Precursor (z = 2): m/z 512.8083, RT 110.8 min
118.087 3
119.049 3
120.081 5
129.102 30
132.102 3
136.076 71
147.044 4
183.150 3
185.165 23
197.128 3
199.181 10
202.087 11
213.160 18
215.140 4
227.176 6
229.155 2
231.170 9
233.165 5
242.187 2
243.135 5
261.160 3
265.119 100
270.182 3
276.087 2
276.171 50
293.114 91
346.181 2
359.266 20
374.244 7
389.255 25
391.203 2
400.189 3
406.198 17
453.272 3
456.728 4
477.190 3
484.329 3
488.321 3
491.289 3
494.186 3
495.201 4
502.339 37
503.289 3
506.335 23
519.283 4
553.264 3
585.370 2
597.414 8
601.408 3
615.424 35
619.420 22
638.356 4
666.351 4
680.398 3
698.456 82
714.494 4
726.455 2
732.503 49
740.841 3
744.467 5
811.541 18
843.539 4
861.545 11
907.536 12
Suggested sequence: YEIIFKIV (99%)
Modified residues: none | Formula: C52H81N9O12 | Calculated mass: 1023.6005 Da | Mass error: +1.5 ppm | Bonds covered: 7 of 7 | Source protein: Protein DOP1B (DOP1B, Q9Y3R5) | Residues: 87-94 | Species: Homo sapiens | Residues whose order the peaks leave open: none
Interpreted peaks:
* 118.087 = y(1)
* 231.170 = y(2)
* 359.266 = y(3)
* 506.335 = y(4)
* 619.420 = y(5)
* 732.503 = y(6)
* 861.545 = y(7)
* 293.114 = b(2)
* 406.198 = b(3)
* 519.283 = b(4)
* 666.351 = b(5)
* 907.536 = b(7)
* 213.160 = y(2)-H2O
* 488.321 = y(4)-H2O
* 843.539 = y(7)-H2O
* 265.119 = a(2)
* 491.289 = a(4)
* 638.356 = a(5)
* 199.181 = internal II-CO
* 215.140 = internal EI-CO
* 227.176 = internal II
* 233.165 = internal IF-CO
* 242.187 = internal KI
* 243.135 = internal EI
* 261.160 = internal IF
* 276.171 = internal FK
* 374.244 = internal IIF
* 389.255 = internal IFK
* 502.339 = internal IIFK
* 503.289 = internal EIIF
* 120.081 = Imm-F
* 136.076 = Imm-Y

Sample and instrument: The analysed material came from Homo sapiens. Experimental condition: material: primary tumor tissue (large intestine); clinical group: mucinous adenocarcinoma; extract: HLA class I peptides (W6/32 immunoprecipitation). The peptides under study were measured in the absence of a protease digestion step. Note that the instrument was Orbitrap Ascend.